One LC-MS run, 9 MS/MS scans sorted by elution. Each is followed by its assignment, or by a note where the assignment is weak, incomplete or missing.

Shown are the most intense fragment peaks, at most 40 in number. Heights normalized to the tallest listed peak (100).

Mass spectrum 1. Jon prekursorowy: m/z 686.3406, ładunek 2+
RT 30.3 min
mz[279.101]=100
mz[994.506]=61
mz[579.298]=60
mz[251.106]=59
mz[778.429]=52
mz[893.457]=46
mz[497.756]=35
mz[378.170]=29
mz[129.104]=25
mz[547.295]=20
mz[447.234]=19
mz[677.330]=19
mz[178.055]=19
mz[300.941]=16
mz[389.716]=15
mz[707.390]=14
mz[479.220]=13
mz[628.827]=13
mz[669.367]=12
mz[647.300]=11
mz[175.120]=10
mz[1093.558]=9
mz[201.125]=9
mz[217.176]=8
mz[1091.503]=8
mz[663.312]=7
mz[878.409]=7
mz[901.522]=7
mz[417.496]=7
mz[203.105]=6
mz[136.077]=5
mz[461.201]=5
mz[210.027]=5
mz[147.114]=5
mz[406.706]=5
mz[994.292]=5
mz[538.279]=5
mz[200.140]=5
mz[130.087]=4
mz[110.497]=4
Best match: DYVTN(+0.98)AKPSGYR
Certainty: 0.99
Calculated monoisotopic mass: 1370.6466 Da | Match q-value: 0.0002 | Order not shown by the fragments: P8-Y11
Labelled peaks:
mz[279.101]=100 = b(2)
mz[994.506]=61 = y(9)
mz[579.298]=60 = y(5)
mz[251.106]=59 = a(2)
mz[778.429]=52 = y(7)
mz[893.457]=46 = y(8)
mz[497.756]=35 = y(9)(2+)
mz[378.170]=29 = b(3)
mz[129.104]=25 = ?
mz[547.295]=20 = y(10)(2+)
mz[447.234]=19 = y(8)(2+)
mz[677.330]=19 = parent-H2O(2+)
mz[178.055]=19 = ?
mz[300.941]=16 = ?
mz[389.716]=15 = y(7)(2+)
mz[707.390]=14 = y(6)
mz[479.220]=13 = b(4)
mz[628.827]=13 = y(11)(2+)
mz[669.367]=12 = ?
mz[647.300]=11 = ?
mz[175.120]=10 = y(1)
mz[1093.558]=9 = ?
mz[201.125]=9 = internal-VT
mz[217.176]=8 = ?
mz[1091.503]=8 = ?
mz[663.312]=7 = ?
mz[878.409]=7 = ?
mz[901.522]=7 = ?
mz[417.496]=7 = ?
mz[203.105]=6 = ?
mz[136.077]=5 = imm. Y
mz[461.201]=5 = b(4)-H2O
mz[210.027]=5 = ?
mz[147.114]=5 = ?
mz[406.706]=5 = ?
mz[994.292]=5 = ?
mz[538.279]=5 = y(10)-H2O(2+)
mz[200.140]=5 = internal-AK
mz[130.087]=4 = ?
mz[110.497]=4 = ?

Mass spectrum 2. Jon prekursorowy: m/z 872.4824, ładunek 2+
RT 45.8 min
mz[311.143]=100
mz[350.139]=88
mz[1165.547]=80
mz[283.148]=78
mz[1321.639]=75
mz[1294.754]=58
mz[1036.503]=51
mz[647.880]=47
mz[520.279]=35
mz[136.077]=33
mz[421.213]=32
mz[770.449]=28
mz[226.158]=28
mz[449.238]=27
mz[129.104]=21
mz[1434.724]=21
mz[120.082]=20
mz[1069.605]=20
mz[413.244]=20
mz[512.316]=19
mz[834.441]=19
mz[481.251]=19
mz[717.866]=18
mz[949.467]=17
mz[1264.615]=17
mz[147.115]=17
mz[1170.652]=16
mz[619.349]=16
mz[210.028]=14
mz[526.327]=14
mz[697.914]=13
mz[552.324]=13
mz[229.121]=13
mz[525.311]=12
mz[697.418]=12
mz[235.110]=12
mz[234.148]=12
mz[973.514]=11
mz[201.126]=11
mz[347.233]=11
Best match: YADVPKGELPLGENLK selected as M+1
Certainty: 0.90
Calculated monoisotopic mass: 1741.9251 Da | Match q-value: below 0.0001 | Order not shown by the fragments: Y1-A2, P5-K6, G7-L9, P10-L15
Labelled peaks:
mz[311.143]=100 = ?
mz[350.139]=88 = b(3)
mz[1165.547]=80 = ?
mz[283.148]=78 = ?
mz[1321.639]=75 = ?
mz[1294.754]=58 = y(12)
mz[1036.503]=51 = ?
mz[647.880]=47 = y(12)(2+)
mz[520.279]=35 = ?
mz[136.077]=33 = imm. Y
mz[421.213]=32 = ?
mz[770.449]=28 = y(7)
mz[226.158]=28 = ?
mz[449.238]=27 = ?
mz[129.104]=21 = y(1)-H2O
mz[1434.724]=21 = ?
mz[120.082]=20 = ?
mz[1069.605]=20 = y(10)
mz[413.244]=20 = ?
mz[512.316]=19 = ?
mz[834.441]=19 = ?
mz[481.251]=19 = ?
mz[717.866]=18 = ?
mz[949.467]=17 = ?
mz[1264.615]=17 = ?
mz[147.115]=17 = y(1)
mz[1170.652]=16 = ?
mz[619.349]=16 = ?
mz[210.028]=14 = ?
mz[526.327]=14 = ?
mz[697.914]=13 = y(13)(2+) isotope
mz[552.324]=13 = ?
mz[229.121]=13 = ?
mz[525.311]=12 = internal-PKGEL
mz[697.418]=12 = y(13)(2+)
mz[235.110]=12 = b(2)
mz[234.148]=12 = ?
mz[973.514]=11 = b(9)
mz[201.126]=11 = ?
mz[347.233]=11 = ?

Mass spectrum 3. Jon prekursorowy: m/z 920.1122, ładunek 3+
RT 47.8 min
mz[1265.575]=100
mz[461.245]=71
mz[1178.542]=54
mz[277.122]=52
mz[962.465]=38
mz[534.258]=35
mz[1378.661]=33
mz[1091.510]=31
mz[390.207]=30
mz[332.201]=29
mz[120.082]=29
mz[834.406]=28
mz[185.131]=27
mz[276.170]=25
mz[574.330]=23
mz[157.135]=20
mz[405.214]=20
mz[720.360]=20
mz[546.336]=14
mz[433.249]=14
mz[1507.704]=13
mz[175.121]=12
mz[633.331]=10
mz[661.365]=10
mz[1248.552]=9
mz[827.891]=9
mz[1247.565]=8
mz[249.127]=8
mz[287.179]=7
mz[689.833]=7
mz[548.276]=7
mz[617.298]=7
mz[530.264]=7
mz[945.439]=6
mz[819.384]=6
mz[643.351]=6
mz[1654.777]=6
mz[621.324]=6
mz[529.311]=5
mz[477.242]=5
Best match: AEFEDTVENYKDN(+0.98)ASQLTSASAPIR selected as M+1
Certainty: 0.15
Other candidates: AEFEDTVEN(+0.98)YKDNASQLTSASAPIR selected as M+1 - 0.10; another sequence or form - 0.75
Labelled peaks, assuming the first:
mz[1265.575]=100 = ?
mz[461.245]=71 = ?
mz[1178.542]=54 = ?
mz[277.122]=52 = ?
mz[962.465]=38 = ?
mz[534.258]=35 = ?
mz[1378.661]=33 = ?
mz[1091.510]=31 = ?
mz[390.207]=30 = ?
mz[332.201]=29 = ?
mz[120.082]=29 = imm. F
mz[834.406]=28 = ?
mz[185.131]=27 = ?
mz[276.170]=25 = ?
mz[574.330]=23 = ?
mz[157.135]=20 = ?
mz[405.214]=20 = ?
mz[720.360]=20 = ?
mz[546.336]=14 = ?
mz[433.249]=14 = ?
mz[1507.704]=13 = ?
mz[175.121]=12 = y(1)
mz[633.331]=10 = ?
mz[661.365]=10 = ?
mz[1248.552]=9 = ?
mz[827.891]=9 = ?
mz[1247.565]=8 = ?
mz[249.127]=8 = ?
mz[287.179]=7 = ?
mz[689.833]=7 = ?
mz[548.276]=7 = ?
mz[617.298]=7 = ?
mz[530.264]=7 = ?
mz[945.439]=6 = ?
mz[819.384]=6 = ?
mz[643.351]=6 = ?
mz[1654.777]=6 = ?
mz[621.324]=6 = ?
mz[529.311]=5 = ?
mz[477.242]=5 = ?

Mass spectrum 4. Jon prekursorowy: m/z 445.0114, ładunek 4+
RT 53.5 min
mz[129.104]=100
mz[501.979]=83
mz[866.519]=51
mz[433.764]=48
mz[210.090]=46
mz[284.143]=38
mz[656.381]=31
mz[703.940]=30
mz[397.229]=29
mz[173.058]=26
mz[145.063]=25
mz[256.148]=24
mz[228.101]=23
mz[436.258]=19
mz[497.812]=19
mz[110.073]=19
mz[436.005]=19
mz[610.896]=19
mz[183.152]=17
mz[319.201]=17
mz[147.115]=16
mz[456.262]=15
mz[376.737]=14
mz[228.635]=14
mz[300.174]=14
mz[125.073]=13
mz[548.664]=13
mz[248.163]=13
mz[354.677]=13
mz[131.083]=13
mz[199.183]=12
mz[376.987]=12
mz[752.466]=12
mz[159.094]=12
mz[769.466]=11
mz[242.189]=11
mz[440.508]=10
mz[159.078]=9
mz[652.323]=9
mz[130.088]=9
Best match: N(+0.98)GTPWLIKPLSIHATK
Certainty: 0.90
Calculated monoisotopic mass: 1775.9934 Da | Order not shown by the fragments: N1-G2, S11-I12
Labelled peaks:
mz[129.104]=100 = y(1)-H2O
mz[501.979]=83 = y(13)(3+)
mz[866.519]=51 = y(8)
mz[433.764]=48 = y(8)(2+)
mz[210.090]=46 = ?
mz[284.143]=38 = internal-PW
mz[656.381]=31 = y(6)
mz[703.940]=30 = y(12)(2+)
mz[397.229]=29 = internal-PWL
mz[173.058]=26 = b(2)
mz[145.063]=25 = a(2)
mz[256.148]=24 = internal-PW-CO
mz[228.101]=23 = ?
mz[436.258]=19 = ?
mz[497.812]=19 = y(9)(2+)
mz[110.073]=19 = imm. H
mz[436.005]=19 = ?
mz[610.896]=19 = y(11)(2+)
mz[183.152]=17 = ?
mz[319.201]=17 = y(3)
mz[147.115]=16 = y(1)
mz[456.262]=15 = y(4)
mz[376.737]=14 = y(13)(4+)
mz[228.635]=14 = y(4)(2+)
mz[300.174]=14 = internal-WL
mz[125.073]=13 = ?
mz[548.664]=13 = ?
mz[248.163]=13 = y(2)
mz[354.677]=13 = ?
mz[131.083]=13 = internal-GT-CO
mz[199.183]=12 = ?
mz[376.987]=12 = y(13)(4+) isotope
mz[752.466]=12 = y(13)(2+)
mz[159.094]=12 = imm. W
mz[769.466]=11 = y(7)
mz[242.189]=11 = internal-IK
mz[440.508]=10 = parent-H2O(4+)
mz[159.078]=9 = internal-GT
mz[652.323]=9 = b(6)-H2O
mz[130.088]=9 = y(1)-NH3

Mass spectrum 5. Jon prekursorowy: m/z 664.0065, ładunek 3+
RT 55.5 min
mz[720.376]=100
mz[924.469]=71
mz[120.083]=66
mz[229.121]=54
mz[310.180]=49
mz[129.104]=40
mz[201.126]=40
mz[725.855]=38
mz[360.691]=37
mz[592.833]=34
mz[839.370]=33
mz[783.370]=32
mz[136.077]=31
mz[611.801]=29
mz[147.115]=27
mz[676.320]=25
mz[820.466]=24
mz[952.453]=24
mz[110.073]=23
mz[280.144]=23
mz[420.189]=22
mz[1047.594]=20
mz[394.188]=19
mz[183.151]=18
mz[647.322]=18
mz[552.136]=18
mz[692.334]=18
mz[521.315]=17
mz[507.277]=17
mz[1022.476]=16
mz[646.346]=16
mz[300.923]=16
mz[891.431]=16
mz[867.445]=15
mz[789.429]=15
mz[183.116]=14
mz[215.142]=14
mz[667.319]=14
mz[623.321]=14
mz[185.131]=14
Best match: YKDDGLM(+15.99)ILGFPSNQFK selected as M+1
Certainty: 0.99
Calculated monoisotopic mass: 1987.9713 Da | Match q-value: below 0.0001 | Order not shown by the fragments: Y1-L6, S13-F16
Labelled peaks:
mz[720.376]=100 = y(6)
mz[924.469]=71 = y(8)
mz[120.083]=66 = imm. F
mz[229.121]=54 = ?
mz[310.180]=49 = ?
mz[129.104]=40 = y(1)-H2O
mz[201.126]=40 = ?
mz[725.855]=38 = ?
mz[360.691]=37 = y(6)(2+)
mz[592.833]=34 = ?
mz[839.370]=33 = b(7)
mz[783.370]=32 = ?
mz[136.077]=31 = imm. Y
mz[611.801]=29 = ?
mz[147.115]=27 = y(1)
mz[676.320]=25 = ?
mz[820.466]=24 = ?
mz[952.453]=24 = b(8)
mz[110.073]=23 = ?
mz[280.144]=23 = ?
mz[420.189]=22 = b(7)(2+)
mz[1047.594]=20 = ?
mz[394.188]=19 = ?
mz[183.151]=18 = ?
mz[647.322]=18 = ?
mz[552.136]=18 = ?
mz[692.334]=18 = b(6)
mz[521.315]=17 = ?
mz[507.277]=17 = ?
mz[1022.476]=16 = ?
mz[646.346]=16 = ?
mz[300.923]=16 = ?
mz[891.431]=16 = ?
mz[867.445]=15 = y(7)
mz[789.429]=15 = ?
mz[183.116]=14 = ?
mz[215.142]=14 = ?
mz[667.319]=14 = ?
mz[623.321]=14 = y(5)
mz[185.131]=14 = ?

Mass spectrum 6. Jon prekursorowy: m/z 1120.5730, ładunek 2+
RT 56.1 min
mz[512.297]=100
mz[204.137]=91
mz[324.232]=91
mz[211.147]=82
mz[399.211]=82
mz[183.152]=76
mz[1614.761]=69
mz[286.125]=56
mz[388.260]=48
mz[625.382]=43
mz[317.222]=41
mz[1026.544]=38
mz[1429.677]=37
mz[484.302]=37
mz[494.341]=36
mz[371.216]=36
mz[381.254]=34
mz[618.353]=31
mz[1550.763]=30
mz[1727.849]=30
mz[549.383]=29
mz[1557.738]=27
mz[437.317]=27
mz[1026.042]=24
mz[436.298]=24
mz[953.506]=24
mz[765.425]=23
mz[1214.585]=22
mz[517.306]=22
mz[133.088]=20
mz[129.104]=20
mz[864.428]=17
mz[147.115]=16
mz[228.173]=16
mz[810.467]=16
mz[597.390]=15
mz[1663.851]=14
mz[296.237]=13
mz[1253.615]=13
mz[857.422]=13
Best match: GMPIILGGASQNM(+15.99)STFTEAIGK selected as M+1
Certainty: 0.99
Calculated monoisotopic mass: 2238.1024 Da | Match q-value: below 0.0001 | Order not shown by the fragments: G1-M2, G8-A9, S10-Q11, N12-M13, S14-T15
Labelled peaks:
mz[512.297]=100 = b(5)
mz[204.137]=91 = y(2)
mz[324.232]=91 = internal-PII
mz[211.147]=82 = internal-PI
mz[399.211]=82 = b(4)
mz[183.152]=76 = internal-PI-CO
mz[1614.761]=69 = y(16)
mz[286.125]=56 = b(3)
mz[388.260]=48 = y(4)
mz[625.382]=43 = b(6)
mz[317.222]=41 = y(3)
mz[1026.544]=38 = y(20)(2+) isotope
mz[1429.677]=37 = y(13)
mz[484.302]=37 = a(5)
mz[494.341]=36 = internal-PIILG
mz[371.216]=36 = a(4)
mz[381.254]=34 = ?
mz[618.353]=31 = y(6)
mz[1550.763]=30 = y(16)-CH4SO
mz[1727.849]=30 = y(17)
mz[549.383]=29 = ?
mz[1557.738]=27 = y(15)
mz[437.317]=27 = internal-PIIL
mz[1026.042]=24 = y(20)(2+)
mz[436.298]=24 = ?
mz[953.506]=24 = y(9)
mz[765.425]=23 = y(7)
mz[1214.585]=22 = y(11)
mz[517.306]=22 = y(5)
mz[133.088]=20 = ?
mz[129.104]=20 = y(1)-H2O
mz[864.428]=17 = y(17)(2+)
mz[147.115]=16 = y(1)
mz[228.173]=16 = ?
mz[810.467]=16 = b(9)
mz[597.390]=15 = a(6)
mz[1663.851]=14 = y(17)-CH4SO
mz[296.237]=13 = ?
mz[1253.615]=13 = ?
mz[857.422]=13 = ?

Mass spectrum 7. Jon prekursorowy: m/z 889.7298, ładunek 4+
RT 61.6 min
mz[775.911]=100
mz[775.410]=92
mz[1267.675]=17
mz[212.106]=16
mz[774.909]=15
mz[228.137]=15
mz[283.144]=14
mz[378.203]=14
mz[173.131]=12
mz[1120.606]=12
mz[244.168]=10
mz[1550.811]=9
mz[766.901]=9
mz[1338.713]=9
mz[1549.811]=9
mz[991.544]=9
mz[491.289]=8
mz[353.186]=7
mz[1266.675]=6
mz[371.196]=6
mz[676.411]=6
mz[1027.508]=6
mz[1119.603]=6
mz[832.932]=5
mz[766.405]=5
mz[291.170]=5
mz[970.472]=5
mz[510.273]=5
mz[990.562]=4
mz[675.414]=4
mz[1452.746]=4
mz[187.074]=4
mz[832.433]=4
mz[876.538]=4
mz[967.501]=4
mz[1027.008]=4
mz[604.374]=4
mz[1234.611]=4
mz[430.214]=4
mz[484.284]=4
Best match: ELQLVGAPDKPGALILPENFGEIGEPFDFDKAK selected as M+1
Certainty: 0.60
Other candidates: another sequence or form - 0.40
Labelled peaks:
mz[775.911]=100 = ?
mz[775.410]=92 = ?
mz[1267.675]=17 = y(11) isotope
mz[212.106]=16 = ?
mz[774.909]=15 = ?
mz[228.137]=15 = ?
mz[283.144]=14 = ?
mz[378.203]=14 = ?
mz[173.131]=12 = ?
mz[1120.606]=12 = ?
mz[244.168]=10 = ?
mz[1550.811]=9 = ?
mz[766.901]=9 = ?
mz[1338.713]=9 = ?
mz[1549.811]=9 = ?
mz[991.544]=9 = ?
mz[491.289]=8 = ?
mz[353.186]=7 = b(3)-H2O
mz[1266.675]=6 = y(11)
mz[371.196]=6 = b(3)
mz[676.411]=6 = ?
mz[1027.508]=6 = y(18)(2+) isotope
mz[1119.603]=6 = ?
mz[832.932]=5 = ?
mz[766.405]=5 = ?
mz[291.170]=5 = ?
mz[970.472]=5 = y(17)(2+)
mz[510.273]=5 = ?
mz[990.562]=4 = ?
mz[675.414]=4 = ?
mz[1452.746]=4 = ?
mz[187.074]=4 = ?
mz[832.433]=4 = ?
mz[876.538]=4 = ?
mz[967.501]=4 = y(8)
mz[1027.008]=4 = y(18)(2+)
mz[604.374]=4 = ?
mz[1234.611]=4 = ?
mz[430.214]=4 = ?
mz[484.284]=4 = b(4)

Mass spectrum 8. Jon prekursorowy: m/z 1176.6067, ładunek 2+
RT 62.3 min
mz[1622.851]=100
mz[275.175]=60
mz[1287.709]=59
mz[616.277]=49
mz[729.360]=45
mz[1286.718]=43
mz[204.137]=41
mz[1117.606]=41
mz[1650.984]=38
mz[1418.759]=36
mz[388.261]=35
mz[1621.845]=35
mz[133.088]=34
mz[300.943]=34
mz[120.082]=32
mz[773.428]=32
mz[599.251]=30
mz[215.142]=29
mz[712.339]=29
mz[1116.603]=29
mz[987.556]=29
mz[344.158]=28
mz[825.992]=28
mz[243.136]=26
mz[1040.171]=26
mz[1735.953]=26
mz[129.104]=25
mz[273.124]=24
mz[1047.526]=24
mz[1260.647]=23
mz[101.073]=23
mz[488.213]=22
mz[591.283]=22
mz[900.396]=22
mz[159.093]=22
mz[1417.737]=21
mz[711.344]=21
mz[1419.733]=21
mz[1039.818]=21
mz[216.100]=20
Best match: SGQSQQIGFMGIEAAENTLLAGK selected as M+2
Certainty: 0.99
Calculated monoisotopic mass: 2349.1635 Da | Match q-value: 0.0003 | Order not shown by the fragments: S1-Q3, S4-Q5, G8-F9, G11-I12, A14-L19, G22-K23
Labelled peaks:
mz[1622.851]=100 = y(16) isotope
mz[275.175]=60 = y(3)
mz[1287.709]=59 = ?
mz[616.277]=49 = b(6)
mz[729.360]=45 = b(7)
mz[1286.718]=43 = y(13)
mz[204.137]=41 = y(2)
mz[1117.606]=41 = y(11) isotope
mz[1650.984]=38 = ?
mz[1418.759]=36 = ?
mz[388.261]=35 = y(4)
mz[1621.845]=35 = y(16)
mz[133.088]=34 = ?
mz[300.943]=34 = ?
mz[120.082]=32 = imm. F
mz[773.428]=32 = ?
mz[599.251]=30 = b(6)-NH3
mz[215.142]=29 = internal-TL
mz[712.339]=29 = b(7)-NH3
mz[1116.603]=29 = y(11)
mz[987.556]=29 = y(10)
mz[344.158]=28 = internal-QSQ
mz[825.992]=28 = ?
mz[243.136]=26 = internal-IE
mz[1040.171]=26 = ?
mz[1735.953]=26 = ?
mz[129.104]=25 = y(1)-H2O
mz[273.124]=24 = b(3)
mz[1047.526]=24 = ?
mz[1260.647]=23 = ?
mz[101.073]=23 = imm. Q
mz[488.213]=22 = b(5)
mz[591.283]=22 = ?
mz[900.396]=22 = ?
mz[159.093]=22 = ?
mz[1417.737]=21 = y(14)
mz[711.344]=21 = b(7)-H2O
mz[1419.733]=21 = ?
mz[1039.818]=21 = ?
mz[216.100]=20 = internal-QS

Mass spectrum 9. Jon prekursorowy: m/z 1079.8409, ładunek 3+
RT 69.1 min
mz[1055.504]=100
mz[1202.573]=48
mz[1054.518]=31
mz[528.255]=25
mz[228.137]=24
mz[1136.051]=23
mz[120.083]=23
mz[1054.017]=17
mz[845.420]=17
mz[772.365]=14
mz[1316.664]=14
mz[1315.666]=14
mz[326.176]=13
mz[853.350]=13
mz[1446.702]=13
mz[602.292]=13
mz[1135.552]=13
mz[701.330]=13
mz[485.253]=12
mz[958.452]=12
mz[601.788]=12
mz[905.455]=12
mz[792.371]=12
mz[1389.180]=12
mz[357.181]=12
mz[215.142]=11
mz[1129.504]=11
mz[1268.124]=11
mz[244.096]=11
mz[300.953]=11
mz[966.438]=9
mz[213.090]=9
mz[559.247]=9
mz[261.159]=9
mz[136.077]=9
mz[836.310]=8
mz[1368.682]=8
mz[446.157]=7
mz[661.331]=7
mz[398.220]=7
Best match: INESDMYLYPDLSTFMIFPWATDSHGGK selected as M+2
Certainty: 0.99
Calculated monoisotopic mass: 3234.4678 Da | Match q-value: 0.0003 | Order not shown by the fragments: I1-N2, S4-D5, M6-Y7, P10-F15, T22-D23, G26-K28
Labelled peaks:
mz[1055.504]=100 = y(10)
mz[1202.573]=48 = y(11)
mz[1054.518]=31 = y(19)(2+) isotope
mz[528.255]=25 = y(10)(2+)
mz[228.137]=24 = b(2)
mz[1136.051]=23 = y(20)(2+) isotope
mz[120.083]=23 = imm. F
mz[1054.017]=17 = y(19)(2+)
mz[845.420]=17 = ?
mz[772.365]=14 = y(8)
mz[1316.664]=14 = y(12) isotope
mz[1315.666]=14 = y(12)
mz[326.176]=13 = internal-PDL
mz[853.350]=13 = b(7)
mz[1446.702]=13 = y(13)
mz[602.292]=13 = y(11)(2+) isotope
mz[1135.552]=13 = y(20)(2+)
mz[701.330]=13 = y(7)
mz[485.253]=12 = y(5)
mz[958.452]=12 = y(9)
mz[601.788]=12 = y(11)(2+)
mz[905.455]=12 = ?
mz[792.371]=12 = ?
mz[1389.180]=12 = ?
mz[357.181]=12 = b(3)
mz[215.142]=11 = ?
mz[1129.504]=11 = b(9)
mz[1268.124]=11 = ?
mz[244.096]=11 = internal-NE
mz[300.953]=11 = ?
mz[966.438]=9 = b(8)
mz[213.090]=9 = internal-PD
mz[559.247]=9 = b(5)
mz[261.159]=9 = y(3)
mz[136.077]=9 = imm. Y
mz[836.310]=8 = ?
mz[1368.682]=8 = ?
mz[446.157]=7 = internal-NESD
mz[661.331]=7 = internal-PDLSTF
mz[398.220]=7 = y(4)

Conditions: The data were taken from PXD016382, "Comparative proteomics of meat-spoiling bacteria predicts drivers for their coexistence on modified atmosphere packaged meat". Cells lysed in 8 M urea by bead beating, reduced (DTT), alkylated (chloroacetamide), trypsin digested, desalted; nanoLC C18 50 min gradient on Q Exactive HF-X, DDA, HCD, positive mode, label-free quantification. Proteins were cut into peptides with trypsin. Recorded with HCD fragmentation (instrument: Q Exactive HF-X).